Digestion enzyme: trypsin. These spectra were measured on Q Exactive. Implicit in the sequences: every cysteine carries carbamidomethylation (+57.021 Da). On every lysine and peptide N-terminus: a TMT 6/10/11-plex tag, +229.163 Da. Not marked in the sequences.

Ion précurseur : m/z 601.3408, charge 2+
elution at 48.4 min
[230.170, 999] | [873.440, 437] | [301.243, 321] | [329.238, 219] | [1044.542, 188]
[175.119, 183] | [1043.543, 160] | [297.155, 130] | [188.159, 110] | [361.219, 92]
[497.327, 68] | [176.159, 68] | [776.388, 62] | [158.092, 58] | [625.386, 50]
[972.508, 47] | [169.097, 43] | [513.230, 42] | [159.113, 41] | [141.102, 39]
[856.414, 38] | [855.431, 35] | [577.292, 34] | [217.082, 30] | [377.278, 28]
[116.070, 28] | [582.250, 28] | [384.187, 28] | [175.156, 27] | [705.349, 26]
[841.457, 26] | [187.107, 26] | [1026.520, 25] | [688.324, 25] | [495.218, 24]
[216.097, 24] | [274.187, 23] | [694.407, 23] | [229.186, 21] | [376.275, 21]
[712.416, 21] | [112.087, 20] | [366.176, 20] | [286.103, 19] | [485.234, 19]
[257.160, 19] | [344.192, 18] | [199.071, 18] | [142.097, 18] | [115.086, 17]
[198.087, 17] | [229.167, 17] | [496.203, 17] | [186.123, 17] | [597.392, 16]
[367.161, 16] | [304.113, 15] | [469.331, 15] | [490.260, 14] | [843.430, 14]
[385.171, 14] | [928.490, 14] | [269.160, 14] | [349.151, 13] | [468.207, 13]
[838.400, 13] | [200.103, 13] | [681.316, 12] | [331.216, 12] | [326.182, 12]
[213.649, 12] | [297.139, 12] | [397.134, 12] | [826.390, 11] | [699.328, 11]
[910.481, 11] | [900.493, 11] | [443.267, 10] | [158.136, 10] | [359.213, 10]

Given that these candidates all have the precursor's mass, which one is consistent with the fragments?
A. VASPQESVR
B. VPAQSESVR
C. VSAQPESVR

Candidate B: VPAQSESVR. Matched b and y ions stand at 9 for A, 14 for B and 9 for C.

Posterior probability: 0.99
Fragment ions:
230.170,intact tag
873.440,y8
301.243,a1
329.238,b1
175.119,y1
297.155,internal PAQ
361.219,y3
497.327,b3
776.388,y7
158.092,y1-NH3
625.386,b4
169.097,internal PA
513.230,internal PAQSE
159.113,internal SV-CO
141.102,internal PA-CO
856.414,y8-NH3
855.431,y8-H2O
577.292,y5
217.082,internal SE
384.187,internal PAQS
705.349,y6
841.457,b6
187.107,internal SV
688.324,y6-NH3
216.097,internal QS
274.187,y2
694.407,b5-H2O
712.416,b5
112.087,imm. R-NH3
286.103,internal SES-H2O
257.160,y2-NH3
344.192,y3-NH3
199.071,internal SE-H2O
198.087,internal QS-H2O
597.392,a4
304.113,internal SES
469.331,a3
490.260,y4
928.490,b7
200.103,internal AQ
910.481,b7-H2O
900.493,a7